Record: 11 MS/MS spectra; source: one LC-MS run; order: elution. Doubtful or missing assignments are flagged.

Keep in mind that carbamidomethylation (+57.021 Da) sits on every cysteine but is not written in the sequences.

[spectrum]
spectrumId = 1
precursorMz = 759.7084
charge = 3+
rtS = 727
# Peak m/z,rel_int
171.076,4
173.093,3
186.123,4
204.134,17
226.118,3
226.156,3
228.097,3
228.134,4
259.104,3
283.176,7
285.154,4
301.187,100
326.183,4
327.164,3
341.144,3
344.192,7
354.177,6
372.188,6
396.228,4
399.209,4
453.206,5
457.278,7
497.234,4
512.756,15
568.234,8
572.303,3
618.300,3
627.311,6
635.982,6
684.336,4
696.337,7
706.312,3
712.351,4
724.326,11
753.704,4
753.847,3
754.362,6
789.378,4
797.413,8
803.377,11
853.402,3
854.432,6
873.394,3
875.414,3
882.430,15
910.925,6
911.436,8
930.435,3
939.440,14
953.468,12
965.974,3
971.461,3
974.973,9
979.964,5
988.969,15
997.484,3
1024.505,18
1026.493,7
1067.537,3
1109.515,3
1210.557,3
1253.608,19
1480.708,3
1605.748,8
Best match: GGLGSP[+15.9949]GPKGDKGEP[+15.9949]GGPGADGVPGK [0.65]; or none of these [0.35]
Ions assigned: 171.076 -> int P[+15.9949]G | 186.123 -> y2-H2O | 204.134 -> y2 | 226.118 -> int PGA | 226.156 -> int PK | 228.097 -> int P[+15.9949]GG | 228.134 -> b3 | 283.176 -> y3-H2O | 285.154 -> b4 | 301.187 -> y3 | 341.144 -> int PGAD | 344.192 -> a5 | 354.177 -> b5-H2O | 372.188 -> b5 | 399.209 -> y9^2+ | 453.206 -> int P[+15.9949]GGPGA | 457.278 -> y5 | 497.234 -> int PGADGV | 512.756 -> y12^2+ | 572.303 -> y6 | 618.300 -> b14-H2O^2+ | 627.311 -> b14^2+ | 712.351 -> b16^2+ | 753.704 -> p-H2O^3+ | 789.378 -> b18^2+ | 797.413 -> y9 | 853.402 -> b20^2+ | 854.432 -> y10 | 910.925 -> b21^2+ | 930.435 -> b22-H2O^2+ | 939.440 -> b11 | 953.468 -> y21^2+ | 979.964 -> b23-H2O^2+ | 988.969 -> b23^2+ | 1024.505 -> y12 | 1067.537 -> b12 | 1210.557 -> y14 | 1253.608 -> b14 | 1480.708 -> b17

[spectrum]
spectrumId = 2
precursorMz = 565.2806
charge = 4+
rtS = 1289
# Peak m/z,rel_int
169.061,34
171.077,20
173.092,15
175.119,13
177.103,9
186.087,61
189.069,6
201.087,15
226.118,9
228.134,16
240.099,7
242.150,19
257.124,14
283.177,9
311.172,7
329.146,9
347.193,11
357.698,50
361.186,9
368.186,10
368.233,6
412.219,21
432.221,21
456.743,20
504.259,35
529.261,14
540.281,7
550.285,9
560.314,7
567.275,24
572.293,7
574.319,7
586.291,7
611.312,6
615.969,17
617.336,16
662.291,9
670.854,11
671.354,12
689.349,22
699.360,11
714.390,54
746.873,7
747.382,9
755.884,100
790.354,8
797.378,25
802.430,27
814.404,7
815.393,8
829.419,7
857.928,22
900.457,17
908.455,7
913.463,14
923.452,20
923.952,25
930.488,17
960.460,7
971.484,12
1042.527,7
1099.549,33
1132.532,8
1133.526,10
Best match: GQAGVMGFP[+15.9949]GP[+15.9949]KGAAGEPGKAGER [0.75]; or none of these [0.25]
Ions assigned: 169.061 -> b2-NH3 | 171.077 -> int P[+15.9949]G | 175.119 -> y1 | 186.087 -> b2 | 189.069 -> int MG | 228.134 -> int AGV | 240.099 -> b3-NH3 | 242.150 -> int P[+15.9949]K | 257.124 -> b3 | 283.177 -> int PGK | 329.146 -> int AAGE | 357.698 -> y7^2+ | 361.186 -> y3 | 412.219 -> int P[+15.9949]GP[+15.9949]K | 432.221 -> y4 | 504.259 -> y16^3+ | 540.281 -> int P[+15.9949]GP[+15.9949]KGA | 560.314 -> y5 | 572.293 -> y18^3+ | 615.969 -> y19^3+ | 617.336 -> y6 | 670.854 -> y14^2+ | 671.354 -> y14^2+ isotope | 699.360 -> y15^2+ | 714.390 -> y7 | 746.873 -> y16-H2O^2+ | 755.884 -> y16^2+ | 829.419 -> y17^2+ | 857.928 -> y18^2+ | 900.457 -> y9 | 923.452 -> y19^2+ | 923.952 -> y19^2+ isotope | 971.484 -> y10 | 1042.527 -> y11 | 1099.549 -> y12

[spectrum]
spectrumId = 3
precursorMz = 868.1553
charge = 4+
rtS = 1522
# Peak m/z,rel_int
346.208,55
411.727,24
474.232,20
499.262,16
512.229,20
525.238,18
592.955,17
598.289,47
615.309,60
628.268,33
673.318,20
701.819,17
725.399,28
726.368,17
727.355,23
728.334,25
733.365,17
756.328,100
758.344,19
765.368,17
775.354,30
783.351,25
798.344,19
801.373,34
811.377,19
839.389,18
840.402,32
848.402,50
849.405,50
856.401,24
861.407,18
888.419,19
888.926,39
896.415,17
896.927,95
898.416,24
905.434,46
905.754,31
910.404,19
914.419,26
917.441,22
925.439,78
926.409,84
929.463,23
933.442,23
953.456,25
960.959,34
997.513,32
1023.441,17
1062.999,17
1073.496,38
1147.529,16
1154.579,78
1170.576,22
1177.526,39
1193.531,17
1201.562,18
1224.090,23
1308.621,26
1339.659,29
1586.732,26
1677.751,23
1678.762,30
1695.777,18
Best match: GAP[+15.9949]GDRGEP[+15.9949]GPPGPAGFAGPP[+15.9949]GADGQPGAKGEPGDAGAK [0.30]; or none of these [0.70]
Ions assigned: 346.208 -> y4 | 512.229 -> b11^2+ | 598.289 -> y20^3+ | 615.309 -> y7 | 628.268 -> int P[+15.9949]GDRGE | 673.318 -> b15^2+ | 701.819 -> b16^2+ | 728.334 -> a8 | 756.328 -> b8 | 775.354 -> b17^2+ | 801.373 -> y9 | 839.389 -> b19^2+ | 848.402 -> y19^2+ | 888.419 -> y20-NH3^2+ | 888.926 -> y20-NH3^2+ isotope | 896.927 -> y20^2+ | 905.434 -> y31^3+ | 925.439 -> y21^2+ | 926.409 -> b10 | 929.463 -> y10 | 960.959 -> y22^2+ | 1023.441 -> b11 | 1062.999 -> y24^2+ | 1154.579 -> y13 | 1177.526 -> b13 | 1224.090 -> y28^2+ | 1339.659 -> y15 | 1677.751 -> b19 | 1678.762 -> y19-NH3 | 1695.777 -> y19

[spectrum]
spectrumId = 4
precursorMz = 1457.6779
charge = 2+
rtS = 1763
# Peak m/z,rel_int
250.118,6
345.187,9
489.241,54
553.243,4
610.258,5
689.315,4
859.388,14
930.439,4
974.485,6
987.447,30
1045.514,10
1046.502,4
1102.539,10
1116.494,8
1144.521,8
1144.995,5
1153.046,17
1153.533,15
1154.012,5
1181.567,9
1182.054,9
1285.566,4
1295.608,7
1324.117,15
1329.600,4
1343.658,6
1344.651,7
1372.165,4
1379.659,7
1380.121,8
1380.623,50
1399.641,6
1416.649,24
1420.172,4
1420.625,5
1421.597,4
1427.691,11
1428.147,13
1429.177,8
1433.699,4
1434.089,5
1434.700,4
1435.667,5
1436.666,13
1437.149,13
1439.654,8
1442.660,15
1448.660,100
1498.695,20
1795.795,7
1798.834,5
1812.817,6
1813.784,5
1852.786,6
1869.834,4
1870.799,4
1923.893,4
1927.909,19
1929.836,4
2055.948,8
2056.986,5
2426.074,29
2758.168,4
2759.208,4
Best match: GPP[+15.9949]GPMGPPGLAGPP[+15.9949]GESGREGAP[+15.9949]GAEGSP[+15.9949]GR [0.70]; or none of these [0.30]
Ions assigned: 250.118 -> b3-H2O | 345.187 -> y3 | 489.241 -> y5 | 553.243 -> b6 | 610.258 -> b7 | 689.315 -> y7 | 859.388 -> y9 | 930.439 -> y10 | 974.485 -> b11 | 987.447 -> y11 | 1045.514 -> b12 | 1102.539 -> b13 | 1116.494 -> y12 | 1144.521 -> y25-NH3^2+ | 1153.046 -> y25^2+ | 1181.567 -> y26^2+ | 1285.566 -> b29^2+ | 1295.608 -> y28^2+ | 1324.117 -> y29^2+ | 1329.600 -> y14 | 1380.623 -> y30^2+ | 1399.641 -> y15-NH3 | 1416.649 -> y15 | 1420.172 -> y31-H2O^2+ | 1420.625 -> y31-NH3^2+ | 1429.177 -> y31^2+ | 1448.660 -> p-H2O^2+ | 1498.695 -> b17 | 1795.795 -> y19-NH3 | 1798.834 -> b20 | 1812.817 -> y19 | 1852.786 -> y20-NH3 | 1869.834 -> y20 | 1927.909 -> b21 | 2055.948 -> b23 | 2426.074 -> b27

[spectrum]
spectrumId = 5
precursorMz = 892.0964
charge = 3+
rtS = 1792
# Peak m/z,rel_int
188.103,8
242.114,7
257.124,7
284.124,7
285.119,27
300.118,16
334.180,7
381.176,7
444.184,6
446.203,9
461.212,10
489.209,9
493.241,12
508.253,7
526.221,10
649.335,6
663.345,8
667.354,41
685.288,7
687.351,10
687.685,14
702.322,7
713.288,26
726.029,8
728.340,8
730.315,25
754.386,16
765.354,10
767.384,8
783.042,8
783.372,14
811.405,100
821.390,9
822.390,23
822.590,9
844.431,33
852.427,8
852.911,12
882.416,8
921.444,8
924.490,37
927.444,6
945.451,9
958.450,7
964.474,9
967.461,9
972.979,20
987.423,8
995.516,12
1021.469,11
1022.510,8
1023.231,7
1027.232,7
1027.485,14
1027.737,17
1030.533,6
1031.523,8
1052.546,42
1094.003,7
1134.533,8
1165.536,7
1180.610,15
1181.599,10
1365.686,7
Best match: GFP[+15.9949]GNP[+15.9949]GAP[+15.9949]GSPGPAGQQGAIGSP[+15.9949]GPAGPR [0.30]; or none of these [0.70]
Ions assigned: 242.114 -> int P[+15.9949]GA | 257.124 -> int QQ | 285.119 -> int P[+15.9949]GN | 334.180 -> y7^2+ | 461.212 -> a5 | 489.209 -> b5 | 493.241 -> int P[+15.9949]GPAGP | 508.253 -> int PGPAGQ | 667.354 -> y7 | 702.322 -> a8 | 713.288 -> b8-NH3 | 730.315 -> b8 | 754.386 -> y8 | 811.405 -> y9 | 844.431 -> y19^2+ | 924.490 -> y10 | 964.474 -> y22-NH3^2+ | 972.979 -> y22^2+ | 987.423 -> b11 | 1052.546 -> y12 | 1180.610 -> y13 | 1365.686 -> y15

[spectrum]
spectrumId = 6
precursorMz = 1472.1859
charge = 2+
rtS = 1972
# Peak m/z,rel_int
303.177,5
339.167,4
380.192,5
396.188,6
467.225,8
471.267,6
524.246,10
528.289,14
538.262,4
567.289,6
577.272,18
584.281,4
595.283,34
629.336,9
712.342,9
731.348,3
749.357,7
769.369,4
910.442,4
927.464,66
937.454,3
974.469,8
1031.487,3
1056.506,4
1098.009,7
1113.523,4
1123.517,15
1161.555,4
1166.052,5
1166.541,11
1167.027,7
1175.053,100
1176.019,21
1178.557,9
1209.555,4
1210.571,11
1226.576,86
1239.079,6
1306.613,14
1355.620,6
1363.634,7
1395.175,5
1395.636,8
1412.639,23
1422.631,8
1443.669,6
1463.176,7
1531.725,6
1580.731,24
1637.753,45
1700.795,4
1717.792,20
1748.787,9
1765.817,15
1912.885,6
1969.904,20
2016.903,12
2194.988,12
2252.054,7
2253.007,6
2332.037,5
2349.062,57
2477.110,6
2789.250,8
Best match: GPP[+15.9949]GAAGAPGPQGFQGPAGEP[+15.9949]GEP[+15.9949]GQTGPAGAR [0.65]; or none of these [0.35]
Ions assigned: 303.177 -> y3 | 339.167 -> int PP[+15.9949]GA | 380.192 -> int PGPQ | 396.188 -> b5 | 467.225 -> b6 | 471.267 -> y5 | 524.246 -> b7 | 528.289 -> y6 | 567.289 -> a8 | 577.272 -> b8-H2O | 584.281 -> int PGPQGF | 595.283 -> b8 | 629.336 -> y7 | 731.348 -> b10-H2O | 749.357 -> b10 | 910.442 -> y10-NH3 | 927.464 -> y10 | 974.469 -> b12 | 1031.487 -> b13 | 1056.506 -> y11 | 1098.009 -> y23^2+ | 1113.523 -> y12 | 1166.541 -> y25-NH3^2+ | 1175.053 -> y25^2+ | 1178.557 -> b14 | 1209.555 -> y13-NH3 | 1210.571 -> y26^2+ | 1226.576 -> y13 | 1239.079 -> y27^2+ | 1306.613 -> b15 | 1355.620 -> y14 | 1363.634 -> b16 | 1412.639 -> y15 | 1443.669 -> y32^2+ | 1463.176 -> p-H2O^2+ | 1531.725 -> b18 | 1580.731 -> y17 | 1637.753 -> y18 | 1717.792 -> b20 | 1748.787 -> y19-NH3 | 1765.817 -> y19 | 1912.885 -> y20 | 1969.904 -> y21 | 2016.903 -> b23 | 2332.037 -> y25-NH3

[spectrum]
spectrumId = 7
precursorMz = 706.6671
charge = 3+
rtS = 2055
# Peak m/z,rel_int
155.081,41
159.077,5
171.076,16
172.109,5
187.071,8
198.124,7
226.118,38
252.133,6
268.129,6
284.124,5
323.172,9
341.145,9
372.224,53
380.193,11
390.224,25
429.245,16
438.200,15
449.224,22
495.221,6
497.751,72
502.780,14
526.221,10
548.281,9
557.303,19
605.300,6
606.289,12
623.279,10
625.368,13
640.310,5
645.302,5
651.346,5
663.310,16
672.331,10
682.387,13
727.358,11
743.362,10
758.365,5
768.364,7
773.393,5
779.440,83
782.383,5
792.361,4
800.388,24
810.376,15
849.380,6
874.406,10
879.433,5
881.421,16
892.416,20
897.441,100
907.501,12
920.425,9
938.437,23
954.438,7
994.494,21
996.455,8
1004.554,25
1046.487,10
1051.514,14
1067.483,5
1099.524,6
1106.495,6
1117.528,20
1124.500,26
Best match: GEPGPP[+15.9949]GP[+15.9949]AGFAGPPGADGQPGAK [0.30]; or GEPGP[+15.9949]P[+15.9949]GPAGFAGPPGADGQPGAK [0.10]; or GEP[+15.9949]GPP[+15.9949]GPAGFAGPPGADGQPGAK [0.10]; or none of these [0.50]
Same sequence; the site is what is uncertain.
Ions assigned (best match): 155.081 -> int PG | 159.077 -> a2 | 171.076 -> int P[+15.9949]G | 187.071 -> b2 | 198.124 -> int QP-CO | 226.118 -> int QP | 252.133 -> int PGP | 268.129 -> int GPP[+15.9949] | 284.124 -> b3 | 323.172 -> int AGPP | 341.145 -> b4 | 372.224 -> y4 | 438.200 -> b5 | 449.224 -> y10^2+ | 495.221 -> int PPGADG | 497.751 -> y11^2+ | 526.221 -> int PGADGQ | 557.303 -> y6 | 672.331 -> y7 | 743.362 -> y8 | 782.383 -> y9-H2O | 800.388 -> y9 | 849.380 -> b10 | 879.433 -> y10-H2O | 897.441 -> y10 | 994.494 -> y11 | 1051.514 -> y12 | 1067.483 -> b12 | 1106.495 -> b13-H2O | 1124.500 -> b13

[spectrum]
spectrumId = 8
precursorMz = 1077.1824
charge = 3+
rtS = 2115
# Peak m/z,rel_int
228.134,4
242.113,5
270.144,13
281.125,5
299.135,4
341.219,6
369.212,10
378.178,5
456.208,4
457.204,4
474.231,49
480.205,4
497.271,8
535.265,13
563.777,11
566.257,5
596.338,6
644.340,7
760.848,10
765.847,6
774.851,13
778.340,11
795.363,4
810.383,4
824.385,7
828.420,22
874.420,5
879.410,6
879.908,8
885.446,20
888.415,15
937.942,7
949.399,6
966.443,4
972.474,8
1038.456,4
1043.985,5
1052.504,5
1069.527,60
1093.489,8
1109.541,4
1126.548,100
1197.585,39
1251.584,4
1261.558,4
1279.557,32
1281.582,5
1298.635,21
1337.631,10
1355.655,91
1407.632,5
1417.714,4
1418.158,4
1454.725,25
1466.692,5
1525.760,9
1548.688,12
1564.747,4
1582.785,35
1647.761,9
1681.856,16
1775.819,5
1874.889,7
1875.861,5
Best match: GPSGPP[+15.9949]GP[+15.9949]DGNKGEP[+15.9949]GVVGAVGTAGPSGPSGLP[+15.9949]GER [0.60]; or none of these [0.40]
Ions assigned: 228.134 -> int VGA | 242.113 -> b3 | 270.144 -> int P[+15.9949]GV | 281.125 -> b4-H2O | 299.135 -> b4 | 369.212 -> int P[+15.9949]GVV | 378.178 -> b5-H2O | 457.204 -> y4-NH3 | 474.231 -> y4 | 497.271 -> int P[+15.9949]GVVGA | 535.265 -> y11^2+ | 563.777 -> y12^2+ | 566.257 -> b7 | 644.340 -> y6 | 765.847 -> b17-H2O^2+ | 774.851 -> b17^2+ | 824.385 -> b18^2+ | 828.420 -> y8 | 879.410 -> b20-H2O^2+ | 879.908 -> b20-NH3^2+ | 885.446 -> y9 | 888.415 -> b20^2+ | 937.942 -> b21^2+ | 972.474 -> y10 | 1043.985 -> b24-NH3^2+ | 1052.504 -> b24^2+ | 1069.527 -> y11 | 1093.489 -> b12 | 1126.548 -> y12 | 1197.585 -> y13 | 1279.557 -> b14 | 1298.635 -> y14 | 1355.655 -> y15 | 1454.725 -> y16 | 1525.760 -> y17 | 1548.688 -> b17 | 1582.785 -> y18 | 1647.761 -> b18 | 1681.856 -> y19 | 1775.819 -> b20 | 1874.889 -> b21

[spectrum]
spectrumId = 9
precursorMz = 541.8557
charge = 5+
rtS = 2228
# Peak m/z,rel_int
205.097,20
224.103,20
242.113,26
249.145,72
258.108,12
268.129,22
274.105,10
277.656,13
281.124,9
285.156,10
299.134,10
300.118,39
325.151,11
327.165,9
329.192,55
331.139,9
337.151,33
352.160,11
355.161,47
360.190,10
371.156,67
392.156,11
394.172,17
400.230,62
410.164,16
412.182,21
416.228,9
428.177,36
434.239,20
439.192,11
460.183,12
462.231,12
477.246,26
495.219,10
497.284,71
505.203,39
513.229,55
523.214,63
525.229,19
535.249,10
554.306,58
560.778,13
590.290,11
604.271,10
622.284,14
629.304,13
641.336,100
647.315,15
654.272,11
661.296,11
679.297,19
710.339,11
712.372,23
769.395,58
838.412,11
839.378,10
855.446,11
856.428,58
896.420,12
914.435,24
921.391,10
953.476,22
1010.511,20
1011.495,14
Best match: GFSGLQGPP[+15.9949]GPP[+15.9949]GSP[+15.9949]GEQGPSGASGPAGPR [0.65]; or none of these [0.35]
Ions assigned: 205.097 -> b2 | 224.103 -> int GPS-H2O | 242.113 -> int GPS | 249.145 -> y5^2+ | 258.108 -> int EQ | 268.129 -> int GPP[+15.9949] | 277.656 -> y6^2+ | 299.134 -> int GPSG | 300.118 -> int P[+15.9949]GE | 325.151 -> int GPP[+15.9949]G | 329.192 -> y3 | 331.139 -> b4-H2O | 355.161 -> int PP[+15.9949]GS | 371.156 -> int P[+15.9949]GSP[+15.9949] | 400.230 -> y4 | 412.182 -> int EQGP | 428.177 -> int P[+15.9949]GEQ | 434.239 -> a5 | 462.231 -> b5 | 477.246 -> y11^2+ | 497.284 -> y5 | 525.229 -> int P[+15.9949]GPP[+15.9949]GS | 535.249 -> int PP[+15.9949]GPP[+15.9949]G | 554.306 -> y6 | 560.778 -> y13-H2O^2+ | 590.290 -> b6 | 629.304 -> b7-H2O | 641.336 -> y7 | 647.315 -> b7 | 710.339 -> y16-H2O^2+ | 712.372 -> y8 | 769.395 -> y9 | 838.412 -> y10-H2O | 839.378 -> y19-NH3^2+ | 856.428 -> y10 | 896.420 -> y20^2+ | 914.435 -> b10 | 953.476 -> y11 | 1010.511 -> y12 | 1011.495 -> b11

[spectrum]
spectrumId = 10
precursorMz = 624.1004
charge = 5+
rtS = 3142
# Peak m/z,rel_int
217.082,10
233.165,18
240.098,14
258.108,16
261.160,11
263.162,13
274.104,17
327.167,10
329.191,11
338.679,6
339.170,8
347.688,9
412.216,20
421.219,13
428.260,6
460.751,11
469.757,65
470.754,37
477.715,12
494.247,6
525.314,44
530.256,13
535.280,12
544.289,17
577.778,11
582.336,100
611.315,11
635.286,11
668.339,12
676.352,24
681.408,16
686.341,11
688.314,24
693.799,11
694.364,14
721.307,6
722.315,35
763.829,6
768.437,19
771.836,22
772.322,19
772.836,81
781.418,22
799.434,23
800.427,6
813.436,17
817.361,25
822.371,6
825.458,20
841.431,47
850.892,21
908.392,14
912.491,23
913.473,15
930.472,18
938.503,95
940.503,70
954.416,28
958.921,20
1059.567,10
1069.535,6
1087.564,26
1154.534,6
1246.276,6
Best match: RHAELSFVFLTDGVTGN[+0.9840]DSLHESAHSMR picked at isotope +2 [0.90]
Ions assigned: 274.104 -> int TDG | 338.679 -> b6-H2O^2+ | 339.170 -> b6-NH3^2+ | 347.688 -> b6^2+ | 412.216 -> b7-H2O^2+ | 421.219 -> b7^2+ | 470.754 -> b8^2+ | 477.715 -> y8^2+ | 494.247 -> b4 | 530.256 -> y4 | 535.280 -> b9-H2O^2+ | 544.289 -> b9^2+ | 577.778 -> y10^2+ | 635.286 -> y11^2+ | 676.352 -> b6-H2O | 688.314 -> y6 | 694.364 -> b6 | 721.307 -> y13^2+ | 771.836 -> y14^2+ | 813.436 -> a7 | 817.361 -> y7 | 841.431 -> b7 | 940.503 -> b8 | 954.416 -> y8 | 1059.567 -> a9 | 1087.564 -> b9 | 1154.534 -> y10

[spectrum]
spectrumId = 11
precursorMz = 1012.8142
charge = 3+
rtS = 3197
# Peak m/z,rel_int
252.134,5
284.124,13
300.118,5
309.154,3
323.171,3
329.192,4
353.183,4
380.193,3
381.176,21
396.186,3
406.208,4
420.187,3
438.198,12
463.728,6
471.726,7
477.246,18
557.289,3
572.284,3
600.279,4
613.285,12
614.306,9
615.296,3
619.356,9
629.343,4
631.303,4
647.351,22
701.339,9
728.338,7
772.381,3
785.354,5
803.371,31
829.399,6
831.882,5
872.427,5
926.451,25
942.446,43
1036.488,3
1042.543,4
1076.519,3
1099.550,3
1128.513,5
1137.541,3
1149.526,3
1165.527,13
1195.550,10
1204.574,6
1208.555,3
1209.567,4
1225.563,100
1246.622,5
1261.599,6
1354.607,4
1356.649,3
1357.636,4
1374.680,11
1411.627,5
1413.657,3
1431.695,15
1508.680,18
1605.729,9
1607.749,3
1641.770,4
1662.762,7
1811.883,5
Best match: GLPGPPGAP[+15.9949]GPQGFQGPPGEPGEP[+15.9949]GASGPMGPR [0.65]; or none of these [0.35]
Ions assigned: 252.134 -> int PGP | 284.124 -> int PGE | 300.118 -> int GEP[+15.9949] | 309.154 -> int GPPG | 323.171 -> int PPGA | 329.192 -> y3 | 380.193 -> int QGPP | 381.176 -> int PPGE | 396.186 -> int P[+15.9949]GPQ | 406.208 -> int PGPPG | 438.198 -> int PGEPG | 471.726 -> y10^2+ | 477.246 -> int PGPPGA | 557.289 -> y5 | 600.279 -> int P[+15.9949]GPQGF | 613.285 -> y13^2+ | 614.306 -> y6 | 619.356 -> a8 | 629.343 -> b8-H2O | 647.351 -> b8 | 701.339 -> y7 | 772.381 -> y8 | 803.371 -> y17^2+ | 829.399 -> y9 | 831.882 -> y18^2+ | 942.446 -> y10 | 1042.543 -> b12 | 1099.550 -> b13 | 1128.513 -> y12 | 1195.550 -> y25^2+ | 1225.563 -> y13 | 1246.622 -> b14 | 1354.607 -> y14 | 1357.636 -> b15-NH3 | 1374.680 -> b15 | 1411.627 -> y15 | 1431.695 -> b16 | 1508.680 -> y16 | 1605.729 -> y17 | 1662.762 -> y18 | 1811.883 -> b20

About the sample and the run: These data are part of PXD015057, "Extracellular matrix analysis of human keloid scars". organism=Homo sapiens. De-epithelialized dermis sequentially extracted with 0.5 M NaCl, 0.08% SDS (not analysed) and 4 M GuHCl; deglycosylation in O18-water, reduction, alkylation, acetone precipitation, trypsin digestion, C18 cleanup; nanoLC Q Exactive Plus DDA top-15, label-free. The sample: material: dermis (de-epithelialized skin); extract: 4 M guanidine hydrochloride (integral ECM fraction). Proteolysis was carried out with trypsin.